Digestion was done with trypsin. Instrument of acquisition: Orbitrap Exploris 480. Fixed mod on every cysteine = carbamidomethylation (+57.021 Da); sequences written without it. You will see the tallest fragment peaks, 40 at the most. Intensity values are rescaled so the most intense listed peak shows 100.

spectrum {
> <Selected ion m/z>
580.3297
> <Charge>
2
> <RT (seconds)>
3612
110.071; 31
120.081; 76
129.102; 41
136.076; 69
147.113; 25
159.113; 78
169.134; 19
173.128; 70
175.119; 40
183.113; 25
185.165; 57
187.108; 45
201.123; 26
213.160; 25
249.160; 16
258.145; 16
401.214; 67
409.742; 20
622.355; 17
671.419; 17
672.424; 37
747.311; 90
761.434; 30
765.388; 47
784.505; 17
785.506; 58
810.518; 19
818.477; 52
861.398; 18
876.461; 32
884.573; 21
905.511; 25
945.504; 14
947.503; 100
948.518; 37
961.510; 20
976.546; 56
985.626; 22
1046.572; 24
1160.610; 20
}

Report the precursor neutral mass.
Subtract 1.00728 from the m/z and multiply the result by 2: 1158.645 Da.

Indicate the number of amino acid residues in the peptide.
10 residues.

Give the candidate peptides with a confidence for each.
IVADTLQLMR
Confidence: 0.99

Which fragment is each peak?
mz,ion
947.503,y8
185.165,a2
175.119,y1
876.461,y7
761.434,y6
213.160,b2
1046.572,y9

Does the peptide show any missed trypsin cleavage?
Missed sites: 0.

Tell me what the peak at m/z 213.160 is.
m/z: 213.160 | Ion: b2 | Description: the first 2 residues (IV), charge 1+